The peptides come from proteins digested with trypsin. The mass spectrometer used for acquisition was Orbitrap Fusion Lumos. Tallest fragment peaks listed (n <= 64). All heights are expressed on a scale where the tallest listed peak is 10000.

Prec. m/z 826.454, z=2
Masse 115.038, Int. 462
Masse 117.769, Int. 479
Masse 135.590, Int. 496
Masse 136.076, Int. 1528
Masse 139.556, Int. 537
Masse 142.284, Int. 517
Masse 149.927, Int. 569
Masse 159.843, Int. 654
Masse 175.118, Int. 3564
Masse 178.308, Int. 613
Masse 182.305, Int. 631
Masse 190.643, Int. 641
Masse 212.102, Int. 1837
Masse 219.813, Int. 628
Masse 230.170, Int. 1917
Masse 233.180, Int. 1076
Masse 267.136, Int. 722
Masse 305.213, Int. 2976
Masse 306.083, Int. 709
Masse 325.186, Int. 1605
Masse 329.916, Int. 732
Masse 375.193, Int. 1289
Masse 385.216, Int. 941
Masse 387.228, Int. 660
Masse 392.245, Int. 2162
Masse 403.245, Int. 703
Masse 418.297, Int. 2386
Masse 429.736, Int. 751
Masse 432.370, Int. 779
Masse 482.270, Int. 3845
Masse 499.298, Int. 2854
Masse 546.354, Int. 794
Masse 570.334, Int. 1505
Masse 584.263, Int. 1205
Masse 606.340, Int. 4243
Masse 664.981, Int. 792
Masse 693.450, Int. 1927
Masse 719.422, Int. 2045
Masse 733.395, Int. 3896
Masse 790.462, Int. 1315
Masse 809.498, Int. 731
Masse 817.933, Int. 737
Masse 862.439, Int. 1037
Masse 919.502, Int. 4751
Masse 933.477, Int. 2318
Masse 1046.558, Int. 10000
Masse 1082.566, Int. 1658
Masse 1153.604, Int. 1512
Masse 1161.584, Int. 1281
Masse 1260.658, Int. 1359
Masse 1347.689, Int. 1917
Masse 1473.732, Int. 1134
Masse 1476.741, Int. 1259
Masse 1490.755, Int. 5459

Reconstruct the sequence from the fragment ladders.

Precursor (2+) at m/z 826.454: neutral mass 1650.893 Da.

y series from the C-terminal end, starting value H2O + H+ (19.018):
y1 175.118: +156.100 = R
y 499.298: +324.180 = a gap, left open
y 570.334: +71.036 = A
y 733.395: +163.061 = Y
y 862.439: +129.044 = E
y 933.477: +71.038 = A
y 1046.558: +113.081 = L/I
y 1161.584: +115.026 = D
y 1260.658: +99.074 = V
From the final y ion to the whole peptide (MH+): 391.24 = S with the terminal +304.21

The b series goes from the N-terminus, and its starting value is a proton (1.007):
b1 392.245: +391.238 = S with the terminal +304.21
b3 606.340: +214.095 = tentatively D + V, order unknown
b4 719.422: +113.082 = L/I
b5 790.462: +71.040 = A
b6 919.502: +129.040 = E
b7 1082.566: +163.064 = Y
b8 1153.604: +71.038 = A

Sequence with mass gaps: [TMTpro]-SVDLAEYA[324.180]R. I and L are not distinguished.

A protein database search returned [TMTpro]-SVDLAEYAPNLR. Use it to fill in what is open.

324.180 Da is PNL, whose residues add up to 324.180.
Peptide mass: 1650.890 Da (calculated).

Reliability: 99%
Ion assignments:
| m/z | ion |
|---|---|
| 136.076 | imm(Y) |
| 175.118 | y1 |
| 212.102 | int(PN) |
| 305.213 | tag ion |
| 325.186 | int(PNL) |
| 385.216 | y3-NH3 |
| 392.245 | b1 |
| 482.270 | y4-NH3 |
| 499.298 | y4 |
| 570.334 | y5 |
| 606.340 | b3 |
| 719.422 | b4 |
| 733.395 | y6 |
| 790.462 | b5 |
| 817.933 | prec-NH3²⁺ |
| 862.439 | y7 |
| 919.502 | b6 |
| 933.477 | y8 |
| 1046.558 | y9 |
| 1082.566 | b7 |
| 1153.604 | b8 |
| 1161.584 | y10 |
| 1260.658 | y11 |